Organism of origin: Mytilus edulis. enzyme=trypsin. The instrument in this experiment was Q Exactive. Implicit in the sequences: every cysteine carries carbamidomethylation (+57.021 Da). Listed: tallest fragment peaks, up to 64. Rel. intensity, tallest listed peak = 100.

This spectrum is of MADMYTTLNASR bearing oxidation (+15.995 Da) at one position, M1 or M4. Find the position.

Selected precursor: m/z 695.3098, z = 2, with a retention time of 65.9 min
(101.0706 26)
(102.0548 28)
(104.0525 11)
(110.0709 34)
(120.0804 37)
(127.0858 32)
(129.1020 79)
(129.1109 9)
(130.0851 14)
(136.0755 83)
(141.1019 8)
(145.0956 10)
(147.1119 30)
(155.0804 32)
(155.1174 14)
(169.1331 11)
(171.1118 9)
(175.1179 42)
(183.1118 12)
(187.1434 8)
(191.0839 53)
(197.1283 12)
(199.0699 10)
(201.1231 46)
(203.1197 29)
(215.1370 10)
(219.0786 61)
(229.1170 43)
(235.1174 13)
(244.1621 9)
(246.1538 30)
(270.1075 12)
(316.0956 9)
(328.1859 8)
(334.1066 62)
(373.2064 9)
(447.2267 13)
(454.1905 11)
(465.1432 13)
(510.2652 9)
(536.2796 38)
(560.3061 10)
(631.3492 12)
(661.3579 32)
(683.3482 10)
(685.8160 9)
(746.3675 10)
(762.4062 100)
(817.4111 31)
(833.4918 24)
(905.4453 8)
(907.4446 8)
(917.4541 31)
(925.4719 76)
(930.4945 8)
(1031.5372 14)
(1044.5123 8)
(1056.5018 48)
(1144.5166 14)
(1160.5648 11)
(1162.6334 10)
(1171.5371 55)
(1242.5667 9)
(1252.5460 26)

On the basis of b2 at 219.0786, b3 at 334.1066 and y10 at 1171.5371, the site that fits is M1, not M4. The modification resides on M1; written in full, M(+15.99)ADMYTTLNASR.

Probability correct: 99%
Ion assignments:
m/z 104.0525: immonium M
m/z 129.1109: immonium R
m/z 136.0755: immonium Y
m/z 155.0804: b2-CH4SO
m/z 175.1179: y1
m/z 187.1434: int TL-CO
m/z 191.0839: a2
m/z 197.1283: int TL-H2O
m/z 215.1370: int TL
m/z 219.0786: b2
m/z 270.1075: b3-CH4SO
m/z 316.0956: b3-H2O
m/z 334.1066: b3
m/z 447.2267: y4
m/z 465.1432: b4
m/z 560.3061: y5
m/z 661.3579: y6
m/z 762.4062: y7
m/z 907.4446: y8-H2O
m/z 925.4719: y8
m/z 1056.5018: y9
m/z 1171.5371: y10
m/z 1242.5667: y11